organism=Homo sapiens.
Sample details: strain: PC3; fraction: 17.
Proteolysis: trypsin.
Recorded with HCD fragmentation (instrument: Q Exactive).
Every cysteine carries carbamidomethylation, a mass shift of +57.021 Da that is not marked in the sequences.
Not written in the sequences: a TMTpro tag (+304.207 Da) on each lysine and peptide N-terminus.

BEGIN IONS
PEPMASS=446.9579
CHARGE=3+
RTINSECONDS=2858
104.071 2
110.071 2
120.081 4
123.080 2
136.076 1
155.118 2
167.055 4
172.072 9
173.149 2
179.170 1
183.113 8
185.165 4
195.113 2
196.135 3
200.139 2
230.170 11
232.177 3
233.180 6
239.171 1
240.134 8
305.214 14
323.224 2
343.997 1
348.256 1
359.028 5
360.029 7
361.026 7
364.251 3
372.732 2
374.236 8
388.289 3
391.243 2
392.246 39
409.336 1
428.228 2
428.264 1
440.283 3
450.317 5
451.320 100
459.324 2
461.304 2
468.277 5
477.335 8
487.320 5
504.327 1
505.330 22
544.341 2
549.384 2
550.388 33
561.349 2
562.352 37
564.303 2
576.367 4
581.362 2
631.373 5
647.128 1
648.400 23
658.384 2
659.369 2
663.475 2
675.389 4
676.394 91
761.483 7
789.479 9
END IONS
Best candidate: SIGNLVK 95%
Formula: C48[13C]14H109N11[15N]4O16
Cleavages seen: 6 of 6
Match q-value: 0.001
Measured neutral mass: 1337.852 Da
Residues the ladder does not order: none
Labelled peaks:
ion	m/z
y1	451.32
b4	676.39
b1	392.25
b3	562.35
y2	550.39
a4	648.40
b2	505.33
cleaved tag	305.21
internal GN	172.07
b5	789.48
a2	477.34
a5	761.48
b2-H2O	487.32
a1	364.25
b4-NH3	659.37
y3	663.48
b4-H2O	658.38
b3-H2O	544.34